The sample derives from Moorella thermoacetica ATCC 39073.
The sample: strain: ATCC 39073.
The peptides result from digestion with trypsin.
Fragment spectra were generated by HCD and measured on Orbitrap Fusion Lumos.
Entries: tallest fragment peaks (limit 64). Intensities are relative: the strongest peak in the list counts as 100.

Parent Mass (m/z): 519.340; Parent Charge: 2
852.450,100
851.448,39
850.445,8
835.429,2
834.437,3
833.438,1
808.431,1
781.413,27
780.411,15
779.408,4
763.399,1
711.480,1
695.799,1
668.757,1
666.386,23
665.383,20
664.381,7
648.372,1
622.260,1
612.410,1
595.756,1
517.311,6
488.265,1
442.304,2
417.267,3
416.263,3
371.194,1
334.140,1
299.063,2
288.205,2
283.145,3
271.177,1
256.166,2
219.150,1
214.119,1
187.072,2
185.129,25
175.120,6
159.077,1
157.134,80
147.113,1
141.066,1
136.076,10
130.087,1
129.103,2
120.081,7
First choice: GGVLVAVPVVK (prob. 90%)
Modified residues: none
Formula: C49H88N12O12
Share of listed intensity explained: 2%
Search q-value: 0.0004
Neutral mass: 1036.665 Da
Order not shown by the fragments: G1-V3, A6-V7, P8-V10
Interpreted peaks:
442.304  y4
129.103  y1-H2O
612.410  y6
130.087  y1-NH3
147.113  y1
711.480  y7
214.119  b3